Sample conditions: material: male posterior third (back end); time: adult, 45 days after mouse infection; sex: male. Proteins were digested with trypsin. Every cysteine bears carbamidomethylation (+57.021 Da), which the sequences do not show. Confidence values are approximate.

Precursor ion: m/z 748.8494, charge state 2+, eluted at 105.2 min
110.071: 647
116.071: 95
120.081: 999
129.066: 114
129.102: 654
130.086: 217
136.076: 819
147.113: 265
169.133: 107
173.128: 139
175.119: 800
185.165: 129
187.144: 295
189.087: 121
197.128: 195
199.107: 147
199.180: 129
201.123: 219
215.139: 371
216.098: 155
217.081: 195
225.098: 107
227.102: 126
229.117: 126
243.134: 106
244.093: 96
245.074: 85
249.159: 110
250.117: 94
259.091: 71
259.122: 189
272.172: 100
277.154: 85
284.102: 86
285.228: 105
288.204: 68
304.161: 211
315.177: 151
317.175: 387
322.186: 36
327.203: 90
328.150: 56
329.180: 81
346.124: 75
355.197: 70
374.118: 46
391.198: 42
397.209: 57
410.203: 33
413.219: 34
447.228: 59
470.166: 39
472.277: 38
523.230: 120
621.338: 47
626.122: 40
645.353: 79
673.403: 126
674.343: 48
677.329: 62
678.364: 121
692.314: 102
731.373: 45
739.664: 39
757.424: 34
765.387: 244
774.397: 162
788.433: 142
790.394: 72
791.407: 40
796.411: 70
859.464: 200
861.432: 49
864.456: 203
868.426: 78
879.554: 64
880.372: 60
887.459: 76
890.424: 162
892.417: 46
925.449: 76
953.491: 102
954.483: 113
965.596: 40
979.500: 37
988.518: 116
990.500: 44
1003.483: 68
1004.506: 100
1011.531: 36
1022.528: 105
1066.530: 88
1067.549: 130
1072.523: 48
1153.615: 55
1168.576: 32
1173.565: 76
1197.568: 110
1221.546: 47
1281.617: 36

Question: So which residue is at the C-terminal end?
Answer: R = arginine.

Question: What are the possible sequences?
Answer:
#1 TDEEYADLLNSAR [0.99]

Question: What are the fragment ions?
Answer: y1 175.119, y4 447.228, y6 673.403, y7 788.433, y8 859.464, y9 1022.528, b2 217.081, b3 346.124, y3-H2O 315.177, y9-H2O 1004.506, a2 189.087, internal-DEE 374.118, imm Y 136.076

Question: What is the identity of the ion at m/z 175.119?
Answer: At m/z 175.119 the ion is y1, which denotes the last residue (R), charge 1+.

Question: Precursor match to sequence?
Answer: Calculation gives m/z 748.8468, hence an error of +3.5 ppm.

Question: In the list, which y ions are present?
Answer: y1, y4, y6, y7, y8 and y9.